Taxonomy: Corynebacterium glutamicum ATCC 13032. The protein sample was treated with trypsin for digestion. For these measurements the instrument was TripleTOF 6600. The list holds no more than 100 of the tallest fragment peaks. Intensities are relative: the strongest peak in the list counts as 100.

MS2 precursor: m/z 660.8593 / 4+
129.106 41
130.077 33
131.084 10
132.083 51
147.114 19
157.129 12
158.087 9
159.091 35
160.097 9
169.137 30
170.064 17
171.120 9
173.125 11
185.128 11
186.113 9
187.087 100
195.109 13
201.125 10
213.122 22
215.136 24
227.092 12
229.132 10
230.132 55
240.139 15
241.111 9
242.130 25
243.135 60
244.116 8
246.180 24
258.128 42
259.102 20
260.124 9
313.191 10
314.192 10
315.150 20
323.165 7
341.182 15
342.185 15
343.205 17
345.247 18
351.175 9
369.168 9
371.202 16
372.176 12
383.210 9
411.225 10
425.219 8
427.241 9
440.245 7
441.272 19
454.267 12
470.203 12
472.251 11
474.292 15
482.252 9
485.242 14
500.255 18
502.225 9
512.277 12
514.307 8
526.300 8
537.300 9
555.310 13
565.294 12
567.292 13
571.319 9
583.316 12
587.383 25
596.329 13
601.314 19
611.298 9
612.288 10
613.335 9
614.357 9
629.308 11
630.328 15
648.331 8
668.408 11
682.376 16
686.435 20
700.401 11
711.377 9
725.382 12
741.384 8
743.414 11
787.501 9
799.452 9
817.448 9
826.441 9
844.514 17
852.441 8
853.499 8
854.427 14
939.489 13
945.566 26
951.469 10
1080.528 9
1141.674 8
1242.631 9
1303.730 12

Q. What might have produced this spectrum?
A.
1. AWGAIEELKEKDEPVTGTVIEVVK	confident, 99%

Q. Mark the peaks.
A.
y1	147.114
W immonium	159.091
y3^2	173.125
y4-NH3^2	229.132
a2	230.132
y2	246.180
b2	258.128
int TGT	260.124
b3	315.150
y3	345.247
int IEE	372.176
int VIEV	441.272
y4	474.292
y10-NH3^2	514.307
int PVTGTV	555.310
y5	587.383
y6	686.435
y7	787.501
y8	844.514
b8-H2O	852.441
y9	945.566
y11	1141.674

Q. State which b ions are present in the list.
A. b2 and b3.

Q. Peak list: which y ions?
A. y1, y2, y3, y4, y5, y6, y7, y8, y9 and y11.

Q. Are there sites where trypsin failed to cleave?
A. No cut occurred after K9 and K11, so the count is 2.

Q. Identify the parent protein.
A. Small ribosomal subunit protein bS1 (Cgl1359, Q8NQR5), residues 110 to 133.